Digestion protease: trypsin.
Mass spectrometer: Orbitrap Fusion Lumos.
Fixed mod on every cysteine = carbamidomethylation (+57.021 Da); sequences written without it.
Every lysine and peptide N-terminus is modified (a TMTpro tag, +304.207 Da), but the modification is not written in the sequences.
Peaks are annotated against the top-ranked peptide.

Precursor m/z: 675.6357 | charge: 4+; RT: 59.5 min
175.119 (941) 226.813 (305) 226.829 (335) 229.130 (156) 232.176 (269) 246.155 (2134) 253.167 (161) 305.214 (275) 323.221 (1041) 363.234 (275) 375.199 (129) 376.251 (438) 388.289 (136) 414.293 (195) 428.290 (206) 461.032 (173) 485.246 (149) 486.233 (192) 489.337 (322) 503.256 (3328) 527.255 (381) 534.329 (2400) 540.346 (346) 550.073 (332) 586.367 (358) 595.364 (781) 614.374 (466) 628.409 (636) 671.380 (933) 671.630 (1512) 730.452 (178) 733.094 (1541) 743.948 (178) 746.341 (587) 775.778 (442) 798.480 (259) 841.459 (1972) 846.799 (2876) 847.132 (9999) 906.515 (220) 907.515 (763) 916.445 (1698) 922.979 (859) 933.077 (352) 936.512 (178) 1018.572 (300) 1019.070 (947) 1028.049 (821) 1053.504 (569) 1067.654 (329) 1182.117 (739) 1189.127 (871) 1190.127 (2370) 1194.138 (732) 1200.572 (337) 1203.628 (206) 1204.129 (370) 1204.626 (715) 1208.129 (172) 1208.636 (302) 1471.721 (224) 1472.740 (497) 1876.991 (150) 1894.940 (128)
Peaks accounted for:
175.119 → y1
246.155 → y2
375.199 → y3
503.256 → y4
746.341 → y6
916.445 → y8
1053.504 → y9
527.255 → y9(2+)
1200.572 → y10
922.979 → y13(2+)
1028.049 → y15(2+)
376.251 → b1
489.337 → b2
323.221 → b3(2+)
428.290 → b5(2+)
1067.654 → b7
534.329 → b7(2+)
595.364 → b10(3+)
614.374 → b11(3+)
733.094 → b14(3+)
775.778 → b15(3+)
229.130 → y2-NH3
485.246 → y4-H2O
486.233 → y4-NH3
628.409 → b3-NH3
363.234 → b4-NH3(2+)
671.380 → prec-NH3(4+)
305.214 → whole tag
671.630 → prec-NH3(4+) M+1
First choice: ALRPLPDKFHGLQDQEAR
Match probability: 0.99
Mods: only the fixed ones
Molecular formula: C108[13C]14H197N31[15N]4O33
Theoretical neutral mass: 2698.5164 Da
Precursor error: -1.0 ppm
Bond coverage: 14 of 17
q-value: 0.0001
Observed mass: 2698.514 Da